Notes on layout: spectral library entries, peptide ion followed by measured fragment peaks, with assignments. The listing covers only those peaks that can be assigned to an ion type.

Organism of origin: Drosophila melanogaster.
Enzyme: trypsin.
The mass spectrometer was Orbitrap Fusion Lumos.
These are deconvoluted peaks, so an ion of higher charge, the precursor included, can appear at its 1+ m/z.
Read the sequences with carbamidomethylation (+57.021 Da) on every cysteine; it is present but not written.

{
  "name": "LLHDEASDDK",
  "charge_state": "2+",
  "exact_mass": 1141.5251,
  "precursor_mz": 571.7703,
  "mass_to_charge": [110.071,129.102,130.086,147.113,199.180,253.093,262.140,364.234,535.238,664.281,779.307,881.410,916.366,1029.451],
  "ab": [106,67,56,76,106,80,215,83,32,64,239,46,1000,178],
  "ion": ["immonium H","y1-H2O","y1-NH3","y1","a2","HD internal","y2","b3","y5","y6","y7","b8","y8","y9"]
}
ID confidence: 99%

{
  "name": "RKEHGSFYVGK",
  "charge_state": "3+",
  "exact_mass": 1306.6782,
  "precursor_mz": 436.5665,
  "mass_to_charge": [120.081,129.102,130.086,136.075,147.113,186.123,187.107,204.134,303.203,304.668,395.207,398.173,430.895,466.271,494.249,494.743,523.310,551.305,695.358,700.362,757.385,814.432,824.418,842.428,977.498,1005.494,1307.688],
  "ab": [178,524,294,283,279,131,278,631,147,93,98,68,76,118,114,77,619,450,238,97,96,553,500,945,1000,997,642],
  "ion": ["immonium F","y1-H2O","y1-NH3","immonium Y","y1","y2-H2O","y2-NH3","y2","y3","b5²⁺","KEH internal","SFY internal","parent-NH3³⁺","y4","b8-H2O²⁺","b8-NH3²⁺","a4","b4","b6","y6","y7","a7","b7-H2O","b7","a8","b8","parent"]
}
ID confidence: 99%